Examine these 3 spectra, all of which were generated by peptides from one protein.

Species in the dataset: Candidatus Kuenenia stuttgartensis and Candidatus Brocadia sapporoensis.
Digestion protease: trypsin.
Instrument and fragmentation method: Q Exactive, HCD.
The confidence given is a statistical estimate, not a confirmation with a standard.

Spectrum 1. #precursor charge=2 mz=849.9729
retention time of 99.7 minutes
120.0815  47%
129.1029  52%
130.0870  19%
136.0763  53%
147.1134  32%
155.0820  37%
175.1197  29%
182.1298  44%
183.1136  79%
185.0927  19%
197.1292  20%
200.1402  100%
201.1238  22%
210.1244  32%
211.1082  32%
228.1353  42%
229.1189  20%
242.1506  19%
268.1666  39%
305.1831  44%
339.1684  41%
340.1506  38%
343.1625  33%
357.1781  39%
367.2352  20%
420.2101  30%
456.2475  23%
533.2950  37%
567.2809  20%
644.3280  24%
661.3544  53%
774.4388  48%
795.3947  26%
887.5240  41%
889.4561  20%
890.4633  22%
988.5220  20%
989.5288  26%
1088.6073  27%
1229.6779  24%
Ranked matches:
1. QVEIDNLLIQLDGTK (99%)
Peak labels: [(129.1029, "y1-H2O"), (130.0870, "y1-NH3"), (147.1134, "y1"), (200.1402, "a2"), (201.1238, "internal-VE-CO"), (210.1244, "b2-H2O"), (211.1082, "b2-NH3"), (228.1353, "b2"), (229.1189, "internal-VE"), (242.1506, "internal-IQ"), (305.1831, "y3"), (339.1684, "b3-H2O"), (340.1506, "b3-NH3"), (343.1625, "internal-IDN"), (357.1781, "b3"), (420.2101, "y4"), (456.2475, "internal-IDNL"), (533.2950, "y5"), (567.2809, "b5-H2O"), (644.3280, "y6-NH3"), (661.3544, "y6"), (774.4388, "y7"), (795.3947, "b7-NH3"), (887.5240, "y8"), (1229.6779, "y11")]

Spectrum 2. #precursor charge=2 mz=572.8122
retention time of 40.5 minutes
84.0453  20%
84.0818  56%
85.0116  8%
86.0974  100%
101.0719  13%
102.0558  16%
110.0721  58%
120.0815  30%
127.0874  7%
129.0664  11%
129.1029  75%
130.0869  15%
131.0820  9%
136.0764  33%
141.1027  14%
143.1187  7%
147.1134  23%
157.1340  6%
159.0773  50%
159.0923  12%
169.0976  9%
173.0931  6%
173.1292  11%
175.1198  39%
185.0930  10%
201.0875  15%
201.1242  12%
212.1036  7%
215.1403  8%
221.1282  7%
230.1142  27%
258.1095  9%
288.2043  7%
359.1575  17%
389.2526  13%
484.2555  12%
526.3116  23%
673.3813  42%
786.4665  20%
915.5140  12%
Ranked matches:
1. TGAEIFHTLR (99%)
Peak labels: [(84.0453, "Imm-E-H2O"), (86.0974, "Imm-L/I"), (101.0719, "internal-GA-CO"), (102.0558, "Imm-E"), (110.0721, "Imm-H"), (120.0815, "Imm-F"), (129.0664, "internal-GA"), (131.0820, "a2"), (159.0773, "b2"), (173.0931, "internal-AE-CO"), (175.1198, "y1"), (201.0875, "internal-AE"), (212.1036, "b3-H2O"), (215.1403, "internal-TL"), (230.1142, "b3"), (258.1095, "internal-GAE"), (288.2043, "y2"), (359.1575, "b4"), (389.2526, "y3"), (526.3116, "y4"), (673.3813, "y5"), (786.4665, "y6"), (915.5140, "y7")]

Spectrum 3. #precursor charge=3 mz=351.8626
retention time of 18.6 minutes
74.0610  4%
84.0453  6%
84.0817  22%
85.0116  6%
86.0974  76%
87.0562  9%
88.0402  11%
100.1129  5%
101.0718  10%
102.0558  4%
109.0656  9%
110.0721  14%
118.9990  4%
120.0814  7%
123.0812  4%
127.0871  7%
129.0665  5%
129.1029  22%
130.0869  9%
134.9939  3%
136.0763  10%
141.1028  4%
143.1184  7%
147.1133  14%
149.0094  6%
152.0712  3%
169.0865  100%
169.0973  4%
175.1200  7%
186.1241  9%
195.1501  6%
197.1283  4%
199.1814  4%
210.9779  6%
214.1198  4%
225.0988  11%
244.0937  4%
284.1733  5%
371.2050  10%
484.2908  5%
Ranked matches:
1. NVNEIISHK (99%)
Peak labels: [(74.0610, "y1(2+)"), (84.0453, "Imm-E-H2O"), (84.0817, "Imm-K-NH3"), (86.0974, "Imm-L/I"), (87.0562, "a1"), (102.0558, "Imm-E"), (110.0721, "Imm-H"), (129.1029, "y1-H2O"), (130.0869, "y1-NH3"), (147.1133, "y1"), (186.1241, "a2"), (214.1198, "b2"), (284.1733, "y2"), (371.2050, "y3"), (484.2908, "y4")]

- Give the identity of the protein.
  Enolase (eno, Q1PYT0, Kuenenia stuttgartiensis).

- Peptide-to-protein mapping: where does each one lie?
  NVNEIISHK (71-79), QVEIDNLLIQLDGTK (88-102), TGAEIFHTLR (182-191).

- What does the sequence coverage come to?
  The protein has 430 residues and they cover 34 of them (8%).